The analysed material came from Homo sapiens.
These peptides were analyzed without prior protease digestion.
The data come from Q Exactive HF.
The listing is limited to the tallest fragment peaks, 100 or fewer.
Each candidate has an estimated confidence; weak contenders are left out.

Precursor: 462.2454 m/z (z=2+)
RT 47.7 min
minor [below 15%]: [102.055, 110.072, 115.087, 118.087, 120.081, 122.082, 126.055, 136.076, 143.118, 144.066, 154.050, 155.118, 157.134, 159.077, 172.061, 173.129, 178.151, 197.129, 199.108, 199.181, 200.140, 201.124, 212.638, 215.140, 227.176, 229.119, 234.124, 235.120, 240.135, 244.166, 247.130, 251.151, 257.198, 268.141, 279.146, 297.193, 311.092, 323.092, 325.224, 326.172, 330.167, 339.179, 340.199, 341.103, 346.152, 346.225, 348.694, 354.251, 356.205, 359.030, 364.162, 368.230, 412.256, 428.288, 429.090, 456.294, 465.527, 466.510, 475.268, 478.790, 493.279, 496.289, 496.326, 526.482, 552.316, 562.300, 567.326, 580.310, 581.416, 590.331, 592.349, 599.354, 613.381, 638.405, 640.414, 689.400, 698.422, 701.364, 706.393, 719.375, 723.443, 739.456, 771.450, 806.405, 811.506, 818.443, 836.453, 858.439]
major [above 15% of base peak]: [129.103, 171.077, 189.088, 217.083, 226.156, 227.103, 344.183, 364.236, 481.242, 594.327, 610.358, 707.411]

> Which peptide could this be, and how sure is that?
SEILHPEV
Reliability: 99%

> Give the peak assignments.
118.087 y1
247.130 y2
344.183 y3
481.242 y4
594.327 y5
707.411 y6
836.453 y7
217.083 b2
330.167 b3
580.310 b5
806.405 b7
229.119 y2-H2O
326.172 y3-H2O
689.400 y6-H2O
818.443 y7-H2O
562.300 b5-H2O
189.088 a2
552.316 a5
199.108 int. PE-CO
227.103 int. PE
235.120 int. HP
251.151 int. LH
346.152 int. HPE-H2O
364.162 int. HPE
364.236 int. ILH
493.279 int. EILH
102.055 E immonium
110.072 H immonium
Likely interfering peptide: IIVGNPKAL/2 at m/z 462.80, with b2 227.176, y4 428.288, y6 599.354, y7 698.422, y8 811.506